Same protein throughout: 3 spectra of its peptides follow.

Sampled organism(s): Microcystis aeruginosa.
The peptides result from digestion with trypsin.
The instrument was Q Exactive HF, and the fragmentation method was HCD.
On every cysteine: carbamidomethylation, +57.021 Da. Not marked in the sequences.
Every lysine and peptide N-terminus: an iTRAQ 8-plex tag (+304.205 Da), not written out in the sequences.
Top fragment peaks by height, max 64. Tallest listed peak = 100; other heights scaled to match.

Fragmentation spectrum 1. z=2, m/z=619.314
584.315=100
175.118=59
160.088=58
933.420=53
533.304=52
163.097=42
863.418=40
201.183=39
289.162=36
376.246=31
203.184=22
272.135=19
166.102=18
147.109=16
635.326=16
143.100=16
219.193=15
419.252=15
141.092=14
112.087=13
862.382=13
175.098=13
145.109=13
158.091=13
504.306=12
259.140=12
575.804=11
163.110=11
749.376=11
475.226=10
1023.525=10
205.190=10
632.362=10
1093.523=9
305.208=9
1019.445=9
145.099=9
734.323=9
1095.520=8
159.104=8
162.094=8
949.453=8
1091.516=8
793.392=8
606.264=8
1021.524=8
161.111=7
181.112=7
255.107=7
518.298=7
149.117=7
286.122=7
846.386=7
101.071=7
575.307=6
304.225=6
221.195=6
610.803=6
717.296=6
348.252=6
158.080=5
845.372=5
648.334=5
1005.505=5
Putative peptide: AQQMGENR
How sure: 0.99
Close rivals: -
Matched peaks: 101.071 immonium Q | 112.087 immonium R-NH3 | 158.091 y1-NH3 | 175.118 y1 | 272.135 y2-NH3 | 289.162 y2 | 348.252 a1 | 376.246 b1 | 475.226 y4 | 504.306 b2 | 606.264 y5 | 610.803 precursor-NH3++ | 632.362 b3 | 717.296 y6-NH3 | 734.323 y6 | 862.382 y7 | 949.453 b6

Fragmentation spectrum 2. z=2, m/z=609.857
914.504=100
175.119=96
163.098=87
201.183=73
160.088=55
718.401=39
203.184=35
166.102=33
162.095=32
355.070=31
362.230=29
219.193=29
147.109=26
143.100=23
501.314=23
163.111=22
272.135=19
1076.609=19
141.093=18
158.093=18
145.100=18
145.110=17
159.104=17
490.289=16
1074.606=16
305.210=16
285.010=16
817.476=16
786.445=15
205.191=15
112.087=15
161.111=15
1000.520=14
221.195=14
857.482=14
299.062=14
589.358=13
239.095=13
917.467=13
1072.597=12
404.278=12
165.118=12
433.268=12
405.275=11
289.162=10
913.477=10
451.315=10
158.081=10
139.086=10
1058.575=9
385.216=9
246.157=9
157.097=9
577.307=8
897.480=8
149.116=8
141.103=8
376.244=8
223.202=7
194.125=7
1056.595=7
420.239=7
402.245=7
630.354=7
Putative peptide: GAGVEVINR
How sure: 0.99
Close rivals: -
Matched peaks: 112.087 immonium R-NH3 | 158.093 y1-NH3 | 175.119 y1 | 272.135 y2-NH3 | 289.162 y2 | 305.210 cleaved tag | 362.230 b1 | 385.216 y3-NH3 | 402.245 y3 | 405.275 a2 | 420.239 y8-H2O++ | 433.268 b2 | 490.289 b3 | 501.314 y4 | 589.358 b4 | 630.354 y5 | 718.401 b5 | 786.445 y7 | 817.476 b6 | 857.482 y8

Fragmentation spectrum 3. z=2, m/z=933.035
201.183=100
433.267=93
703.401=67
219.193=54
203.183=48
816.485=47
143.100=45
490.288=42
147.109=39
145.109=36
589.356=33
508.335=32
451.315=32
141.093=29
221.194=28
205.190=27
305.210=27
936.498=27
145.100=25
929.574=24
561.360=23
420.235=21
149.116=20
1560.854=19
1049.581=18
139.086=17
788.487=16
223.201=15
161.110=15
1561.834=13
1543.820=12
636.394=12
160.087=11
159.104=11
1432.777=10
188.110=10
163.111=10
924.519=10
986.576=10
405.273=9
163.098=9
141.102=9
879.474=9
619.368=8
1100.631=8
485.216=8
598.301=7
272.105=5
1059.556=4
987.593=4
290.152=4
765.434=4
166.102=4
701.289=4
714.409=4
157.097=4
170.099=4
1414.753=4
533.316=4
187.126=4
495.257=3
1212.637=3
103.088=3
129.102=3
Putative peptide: QGVNILGNEQGK
How sure: 0.99
Close rivals: -
Matched peaks: 129.102 int GV-CO | 157.097 int GV | 305.210 cleaved tag | 405.273 a1 | 433.267 b1 | 451.315 y1 | 490.288 b2 | 508.335 y2 | 561.360 a3 | 589.356 b3 | 619.368 y3-NH3 | 636.394 y3 | 703.401 b4 | 765.434 y4 | 788.487 a5 | 816.485 b5 | 879.474 y5 | 924.519 precursor-NH3++ | 929.574 b6 | 936.498 y6 | 986.576 b7 | 1049.581 y7 | 1100.631 b8 | 1212.637 b9-NH3 | 1414.753 b11 | 1432.777 y11

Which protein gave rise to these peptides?
Zinc-ribbon domain-containing protein (MAE_54080, B0JGG4).

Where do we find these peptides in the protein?
QGVNILGNEQGK (424-435), GAGVEVINR (590-598), AQQMGENR (878-885).

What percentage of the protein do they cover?
29 of 1078 residues (3%).